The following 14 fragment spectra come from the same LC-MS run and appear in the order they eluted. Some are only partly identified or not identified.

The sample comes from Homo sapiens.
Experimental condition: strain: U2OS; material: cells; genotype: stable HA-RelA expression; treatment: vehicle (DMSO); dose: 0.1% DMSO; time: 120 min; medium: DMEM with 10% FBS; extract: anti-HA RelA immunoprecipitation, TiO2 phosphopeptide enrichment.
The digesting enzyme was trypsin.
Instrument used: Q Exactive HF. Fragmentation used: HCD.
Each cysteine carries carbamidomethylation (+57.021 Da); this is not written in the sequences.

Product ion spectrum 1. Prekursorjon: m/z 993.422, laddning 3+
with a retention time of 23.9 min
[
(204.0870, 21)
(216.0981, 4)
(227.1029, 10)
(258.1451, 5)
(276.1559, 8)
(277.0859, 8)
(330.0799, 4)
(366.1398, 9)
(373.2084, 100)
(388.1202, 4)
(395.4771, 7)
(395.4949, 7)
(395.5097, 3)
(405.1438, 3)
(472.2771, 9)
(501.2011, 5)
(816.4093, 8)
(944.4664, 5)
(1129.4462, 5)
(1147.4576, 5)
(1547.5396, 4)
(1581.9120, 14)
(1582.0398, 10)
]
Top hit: ELEM[Oxidation]EQQNEASEENNDQQSQEVPEK
How sure: strong
Close rivals: none
Formula: C117H184N34O55S | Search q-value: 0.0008 | Protein: Histone-lysine N-methyltransferase SETD5 (SETD5, Q9C0A6) | Residues whose order the peaks leave open: E1-E9, A10-Q17, S19-E21, E24-K25
Labelled peaks:
m/z 216.10: internal QS
m/z 227.10: internal PE
m/z 258.15: y2-18
m/z 276.16: y2
m/z 277.09: internal EM[Oxidation]
m/z 373.21: y3
m/z 405.14: internal M[Oxidation]EQ
m/z 472.28: y4
m/z 501.20: b4-18
m/z 816.41: y7
m/z 944.47: y8
m/z 1129.45: b9-18
m/z 1147.46: b9

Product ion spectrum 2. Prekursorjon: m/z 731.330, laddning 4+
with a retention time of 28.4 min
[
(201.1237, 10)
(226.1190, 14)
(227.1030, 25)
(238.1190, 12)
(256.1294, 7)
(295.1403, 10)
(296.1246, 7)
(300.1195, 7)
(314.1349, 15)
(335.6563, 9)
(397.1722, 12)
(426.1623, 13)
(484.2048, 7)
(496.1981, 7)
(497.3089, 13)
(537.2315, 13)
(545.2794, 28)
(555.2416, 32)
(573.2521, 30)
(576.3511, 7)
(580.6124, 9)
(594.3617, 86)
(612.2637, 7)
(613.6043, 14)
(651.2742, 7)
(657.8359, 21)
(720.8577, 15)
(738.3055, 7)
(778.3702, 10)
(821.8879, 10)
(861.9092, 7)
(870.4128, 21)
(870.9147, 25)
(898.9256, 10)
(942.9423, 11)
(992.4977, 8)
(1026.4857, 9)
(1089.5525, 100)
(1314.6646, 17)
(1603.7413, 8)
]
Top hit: SLPESTSAPASGPSDGS[Phospho]PQPCTHPPGPVK
How sure: strong
Close rivals: none
Formula: C120H189N34O47PS | Protein: NF-kappa-B inhibitor epsilon (NFKBIE, O00221) | Residues whose order the peaks leave open: S1-L2, P3-S17, P18-Q19, C21-H23, P25-K29
Labelled peaks:
m/z 201.12: b2
m/z 226.12: internal PQ
m/z 227.10: internal PE
m/z 238.12: internal SAP-18
m/z 256.13: internal SAP
m/z 296.12: internal PES-18
m/z 300.12: internal PSD
m/z 314.13: internal PES
m/z 496.20: internal PCTH
m/z 497.31: y5
m/z 545.28: y10^2
m/z 573.25: internal PESTSA
m/z 594.36: y6
m/z 657.84: y12^2
m/z 720.86: y14-98^2
m/z 778.37: y15-98^2
m/z 821.89: y16-98^2
m/z 898.93: y18-98^2
m/z 992.50: y9
m/z 1026.49: y21-98^2
m/z 1089.55: y10
m/z 1314.66: y12

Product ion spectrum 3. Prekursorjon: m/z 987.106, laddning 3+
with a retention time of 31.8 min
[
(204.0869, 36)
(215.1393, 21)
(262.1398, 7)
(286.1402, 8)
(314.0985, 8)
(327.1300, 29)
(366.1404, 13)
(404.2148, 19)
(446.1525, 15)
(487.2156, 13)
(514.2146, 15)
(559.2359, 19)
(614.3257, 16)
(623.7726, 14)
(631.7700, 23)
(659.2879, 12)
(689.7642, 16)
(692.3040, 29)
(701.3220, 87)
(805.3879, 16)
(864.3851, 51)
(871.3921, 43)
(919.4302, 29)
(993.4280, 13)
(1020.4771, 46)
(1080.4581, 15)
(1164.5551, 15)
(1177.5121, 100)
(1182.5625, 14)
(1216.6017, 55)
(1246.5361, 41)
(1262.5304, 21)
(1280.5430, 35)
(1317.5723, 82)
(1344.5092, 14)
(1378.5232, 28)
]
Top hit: SDQGVEGPGGTGGSGSSPNDPVTNICQAADK
How sure: strong
Close rivals: none
Formula: C117H187N37O51S | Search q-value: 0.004 | Protein: Retinoic acid receptor RXR-beta (RXRB, P28702) | Residues whose order the peaks leave open: S1-V5, E6-D20, P21-V22, C26-Q27, D30-K31
Labelled peaks:
m/z 262.14: y2
m/z 286.14: internal GVE
m/z 314.10: b3-17
m/z 327.13: internal PND
m/z 404.21: y4
m/z 487.22: b5
m/z 692.30: y6
m/z 805.39: y7
m/z 919.43: y8
m/z 1020.48: y9
m/z 1216.60: y11

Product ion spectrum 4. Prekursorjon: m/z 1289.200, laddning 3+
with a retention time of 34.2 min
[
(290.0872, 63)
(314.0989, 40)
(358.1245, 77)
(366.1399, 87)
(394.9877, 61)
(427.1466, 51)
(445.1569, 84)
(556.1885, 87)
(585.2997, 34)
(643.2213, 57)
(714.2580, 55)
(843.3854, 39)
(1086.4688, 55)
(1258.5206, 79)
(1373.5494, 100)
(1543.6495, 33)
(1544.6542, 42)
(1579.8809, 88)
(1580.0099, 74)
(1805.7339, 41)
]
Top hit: [Acetyl]-AEDSESAASQQSLELDDQDTCGIDGDNEEETEHAK
How sure: weak
Close rivals: none
Labelled peaks:
m/z 358.12: b3
m/z 427.15: b4-18
m/z 445.16: b4
m/z 556.19: b5-18
m/z 585.30: y5
m/z 643.22: b6-18
m/z 714.26: b7-18
m/z 843.39: y7
m/z 1086.47: y9
m/z 1258.52: y11
m/z 1373.55: y12
m/z 1543.65: y14
m/z 1544.65: y14+i

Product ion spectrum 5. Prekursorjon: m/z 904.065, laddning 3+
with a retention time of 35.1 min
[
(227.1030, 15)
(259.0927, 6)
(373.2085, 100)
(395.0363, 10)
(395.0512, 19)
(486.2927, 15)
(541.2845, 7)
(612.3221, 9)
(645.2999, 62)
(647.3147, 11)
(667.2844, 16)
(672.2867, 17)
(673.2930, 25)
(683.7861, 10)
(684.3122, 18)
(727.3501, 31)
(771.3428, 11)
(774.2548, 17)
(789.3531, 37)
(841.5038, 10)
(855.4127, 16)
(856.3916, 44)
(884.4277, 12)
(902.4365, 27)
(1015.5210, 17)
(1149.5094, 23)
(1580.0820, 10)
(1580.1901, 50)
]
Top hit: RAQGQADESS[Phospho]ENEEEEIELIPEK
How sure: weak
Close rivals: RAQGQADES[Phospho]SENEEEEIELIPEK [weak]
The site of the modification is ambiguous.
Protein: Jerky protein homolog-like (JRKL, Q9Y4A0)
Labelled peaks for the first candidate:
m/z 373.21: y3
m/z 486.29: y4
m/z 541.28: b5
m/z 612.32: b6
m/z 727.35: b7
m/z 841.50: y7
m/z 856.39: b8

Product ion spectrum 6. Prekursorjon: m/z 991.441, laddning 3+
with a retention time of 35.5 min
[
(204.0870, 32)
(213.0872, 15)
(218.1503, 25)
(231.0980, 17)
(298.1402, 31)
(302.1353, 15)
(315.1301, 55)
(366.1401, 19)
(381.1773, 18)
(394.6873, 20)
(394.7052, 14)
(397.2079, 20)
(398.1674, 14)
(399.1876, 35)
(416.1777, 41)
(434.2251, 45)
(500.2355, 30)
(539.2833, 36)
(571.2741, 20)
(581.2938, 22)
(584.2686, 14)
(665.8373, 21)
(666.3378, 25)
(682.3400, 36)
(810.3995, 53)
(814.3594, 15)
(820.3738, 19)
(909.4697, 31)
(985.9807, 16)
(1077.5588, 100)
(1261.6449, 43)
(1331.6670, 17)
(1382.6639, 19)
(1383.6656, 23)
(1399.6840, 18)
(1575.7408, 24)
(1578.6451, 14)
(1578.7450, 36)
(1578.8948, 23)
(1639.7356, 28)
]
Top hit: NAETPAETPTTAEACS[Phospho]PSPAVQTFSEAK
How sure: strong
Close rivals: none
Formula: C121H191N32O51PS | Protein: Zinc finger and BTB domain-containing protein 40 (ZBTB40, Q9NUA8) | Residues whose order the peaks leave open: N1-E3, P5-A6, E7-T8, P9-S16, P17-S18, P19-A20, S25-E26, A27-K28
Labelled peaks:
m/z 213.09: internal ET-18
m/z 218.15: y2
m/z 231.10: internal ET
m/z 298.14: internal PAE
m/z 302.14: internal AET
m/z 315.13: b3
m/z 398.17: b4-18
m/z 399.19: internal AETP
m/z 416.18: b4
m/z 434.23: y4
m/z 500.24: internal PTTAE
m/z 539.28: y10^2
m/z 571.27: internal PTTAEA
m/z 581.29: y5
m/z 584.27: b6
m/z 665.84: y13-98^2
m/z 666.34: y13-98^2+i
m/z 682.34: y6
m/z 810.40: y7
m/z 814.36: b8
m/z 909.47: y8
m/z 1077.56: y10
m/z 1261.64: y12

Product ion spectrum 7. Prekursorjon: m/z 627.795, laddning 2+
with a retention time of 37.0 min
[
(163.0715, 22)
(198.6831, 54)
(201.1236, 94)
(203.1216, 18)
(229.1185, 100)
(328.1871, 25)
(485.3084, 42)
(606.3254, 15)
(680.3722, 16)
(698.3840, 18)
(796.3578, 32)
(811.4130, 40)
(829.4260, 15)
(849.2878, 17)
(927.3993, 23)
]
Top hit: DLVMGSS[Phospho]PQLK
How sure: moderate
Close rivals: DLVMGS[Phospho]SPQLK [very weak]
The site of the modification is ambiguous.
Protein: Ankyrin repeat domain-containing protein SOWAHC (SOWAHC, Q53LP3)
Labelled peaks for the first candidate:
m/z 201.12: a2
m/z 229.12: b2
m/z 328.19: b3
m/z 485.31: y4
m/z 698.38: y7-98
m/z 796.36: y7
m/z 829.43: y8-98
m/z 927.40: y8

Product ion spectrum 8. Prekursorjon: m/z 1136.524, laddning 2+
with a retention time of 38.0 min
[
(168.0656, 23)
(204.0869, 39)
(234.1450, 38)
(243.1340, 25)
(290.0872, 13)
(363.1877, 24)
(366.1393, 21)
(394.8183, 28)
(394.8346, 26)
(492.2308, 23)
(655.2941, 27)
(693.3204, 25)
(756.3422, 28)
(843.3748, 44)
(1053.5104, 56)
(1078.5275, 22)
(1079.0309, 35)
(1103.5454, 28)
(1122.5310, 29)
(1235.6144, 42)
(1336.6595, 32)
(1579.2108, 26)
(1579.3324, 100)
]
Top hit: QPLEQNQTIS[Phospho]PLSTYEESK
How sure: very strong
Close rivals: none
Formula: C94H151N24O39P | Protein: Zinc finger protein 148 (ZNF148, Q9UQR1) | Residues whose order the peaks leave open: Q1-S10, P11-L12, S18-K19
Labelled peaks:
m/z 234.15: y2
m/z 243.13: internal LE
m/z 363.19: y3
m/z 492.23: y4
m/z 655.29: y5
m/z 693.32: b6-17
m/z 756.34: y6
m/z 843.37: y7
m/z 1053.51: y9
m/z 1122.53: y10-98
m/z 1235.61: y11-98
m/z 1336.66: y12-98

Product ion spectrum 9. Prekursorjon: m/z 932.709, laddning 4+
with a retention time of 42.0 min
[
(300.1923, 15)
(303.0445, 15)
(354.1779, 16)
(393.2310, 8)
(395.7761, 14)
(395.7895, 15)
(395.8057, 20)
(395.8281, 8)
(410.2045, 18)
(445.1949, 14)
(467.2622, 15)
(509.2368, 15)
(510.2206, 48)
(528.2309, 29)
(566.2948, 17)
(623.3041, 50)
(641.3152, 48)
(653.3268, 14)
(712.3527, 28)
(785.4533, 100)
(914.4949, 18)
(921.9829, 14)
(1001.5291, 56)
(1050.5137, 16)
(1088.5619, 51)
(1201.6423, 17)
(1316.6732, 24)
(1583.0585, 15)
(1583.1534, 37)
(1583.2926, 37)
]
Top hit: LVSPPASAAASS[Phospho]PSSSPSPQPVSELDLSSEPQQLTAK
How sure: very weak
Close rivals: LVSPPASAAASSPSSS[Phospho]PSPQPVSELDLSSEPQQLTAK [very weak]; LVSPPASAAASSPSSSPS[Phospho]PQPVSELDLSSEPQQLTAK [very weak]
The site of the modification is ambiguous.
Labelled peaks for the first candidate:
m/z 300.19: b3
m/z 354.18: internal PQQ
m/z 393.23: y7^2
m/z 410.20: internal PSPQ
m/z 445.19: internal SELD
m/z 467.26: internal PQQL
m/z 641.32: internal PVSELD
m/z 785.45: y7
m/z 914.49: y8
m/z 1001.53: y9
m/z 1088.56: y10
m/z 1201.64: y11
m/z 1316.67: y12

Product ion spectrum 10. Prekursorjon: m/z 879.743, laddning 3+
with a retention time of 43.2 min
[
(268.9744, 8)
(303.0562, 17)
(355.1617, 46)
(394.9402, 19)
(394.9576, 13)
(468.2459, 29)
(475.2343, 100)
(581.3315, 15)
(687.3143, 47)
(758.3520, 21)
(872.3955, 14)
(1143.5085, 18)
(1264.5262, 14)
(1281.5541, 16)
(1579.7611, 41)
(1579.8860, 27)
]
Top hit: SAIPEQIISSTLSS[Phospho]PSSNAPDPCAK
How sure: very weak
Close rivals: SAIPEQIISSTLS[Phospho]SPSSNAPDPCAK [very weak]
The site of the modification is ambiguous.
Labelled peaks for the first candidate:
m/z 355.16: internal PEQ
m/z 468.25: internal IPEQ
m/z 475.23: y4
m/z 581.33: internal PEQII
m/z 687.31: y6
m/z 758.35: y7
m/z 872.40: y8
m/z 1143.51: y11

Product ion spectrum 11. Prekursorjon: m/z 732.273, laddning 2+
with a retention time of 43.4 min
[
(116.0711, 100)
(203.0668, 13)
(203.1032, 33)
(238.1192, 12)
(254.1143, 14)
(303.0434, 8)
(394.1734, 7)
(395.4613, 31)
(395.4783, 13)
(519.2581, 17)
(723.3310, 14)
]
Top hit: SDASS[Phospho]PTIS[Phospho]PASSP
How sure: very weak
Close rivals: SDAS[Phospho]SPTIS[Phospho]PASSP [very weak]
The site of the modification is ambiguous.
Labelled peaks for the first candidate:
m/z 116.07: y1
m/z 203.07: b2
m/z 203.10: y2

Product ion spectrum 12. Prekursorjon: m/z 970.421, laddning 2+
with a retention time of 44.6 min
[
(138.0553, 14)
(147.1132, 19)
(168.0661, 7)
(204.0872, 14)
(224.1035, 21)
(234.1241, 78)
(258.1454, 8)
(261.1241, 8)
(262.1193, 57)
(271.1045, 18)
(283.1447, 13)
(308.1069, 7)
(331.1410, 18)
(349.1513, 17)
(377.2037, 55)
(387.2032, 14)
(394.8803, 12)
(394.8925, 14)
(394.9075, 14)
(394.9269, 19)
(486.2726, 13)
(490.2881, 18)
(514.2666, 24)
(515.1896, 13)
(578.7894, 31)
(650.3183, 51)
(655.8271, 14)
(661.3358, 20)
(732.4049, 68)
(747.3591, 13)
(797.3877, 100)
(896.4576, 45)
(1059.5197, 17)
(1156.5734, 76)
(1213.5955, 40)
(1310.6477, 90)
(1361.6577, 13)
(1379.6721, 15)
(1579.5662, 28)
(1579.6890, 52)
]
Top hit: NFSNS[Phospho]PGPYVFCITEK
How sure: very strong
Close rivals: none
Formula: C84H123N20O29PS | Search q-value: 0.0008 | Protein: Zinc finger and BTB domain-containing protein 38 (ZBTB38, Q8NAP3) | Residues whose order the peaks leave open: N1-F2, N4-S5, T14-E15
Labelled peaks:
m/z 147.11: y1
m/z 234.12: a2
m/z 258.15: y2-18
m/z 261.12: internal PY
m/z 262.12: b2
m/z 308.11: internal FC
m/z 331.14: b3-18
m/z 349.15: b3
m/z 377.20: y3
m/z 490.29: y4
m/z 514.27: internal PGPYV
m/z 578.79: y9^2
m/z 650.32: y5
m/z 655.83: y11^2
m/z 661.34: internal PGPYVF
m/z 747.36: y13-98^2
m/z 797.39: y6
m/z 896.46: y7
m/z 1059.52: y8
m/z 1156.57: y9
m/z 1213.60: y10
m/z 1310.65: y11
m/z 1379.67: y12-98

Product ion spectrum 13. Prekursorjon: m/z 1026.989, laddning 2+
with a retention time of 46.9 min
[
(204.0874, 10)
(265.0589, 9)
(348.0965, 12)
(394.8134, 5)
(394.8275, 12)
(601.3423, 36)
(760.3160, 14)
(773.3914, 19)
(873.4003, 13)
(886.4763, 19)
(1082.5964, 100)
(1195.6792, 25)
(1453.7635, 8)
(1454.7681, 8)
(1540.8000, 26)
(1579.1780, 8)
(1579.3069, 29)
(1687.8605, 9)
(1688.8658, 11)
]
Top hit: S[Phospho]PTFSEELPVLGDGQQLR
How sure: very strong
Close rivals: none
Formula: C86H138N23O33P | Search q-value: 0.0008 | Protein: Spindle and centriole-associated protein 1 (SPICE1, Q8N0Z3) | Residues whose order the peaks leave open: S1-P2, P9-V10, G12-D13, G14-R18
Labelled peaks:
m/z 265.06: b2
m/z 348.10: b3-18
m/z 601.34: y5
m/z 760.32: b7-98
m/z 773.39: y7
m/z 873.40: b8-98
m/z 886.48: y8
m/z 1082.60: y10
m/z 1195.68: y11
m/z 1453.76: y13
m/z 1454.77: y13+i
m/z 1540.80: y14
m/z 1687.86: y15
m/z 1688.87: y15+i

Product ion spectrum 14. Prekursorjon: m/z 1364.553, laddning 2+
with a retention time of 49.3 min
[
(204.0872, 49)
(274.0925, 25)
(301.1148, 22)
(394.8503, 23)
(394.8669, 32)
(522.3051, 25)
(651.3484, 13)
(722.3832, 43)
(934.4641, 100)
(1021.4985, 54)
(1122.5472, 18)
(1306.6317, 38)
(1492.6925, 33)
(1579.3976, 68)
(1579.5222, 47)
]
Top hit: [Gln->pyro-Glu]-QPNEGSS[Phospho]SQEEEGPSTSPDAESLFR
How sure: very weak
Close rivals: [Gln->pyro-Glu]-QPNEGSSS[Phospho]QEEEGPSTSPDAESLFR [very weak]; [Gln->pyro-Glu]-QPNEGS[Phospho]SSQEEEGPSTSPDAESLFR [very weak]
The site of the modification is ambiguous.
Protein: Melanoma-associated antigen 4 (MAGEA4, P43358)
Labelled peaks for the first candidate:
m/z 301.11: internal NEG
m/z 522.31: y4
m/z 651.35: y5
m/z 722.38: y6
m/z 934.46: y8
m/z 1021.50: y9
m/z 1122.55: y10
m/z 1306.63: y12
m/z 1492.69: y14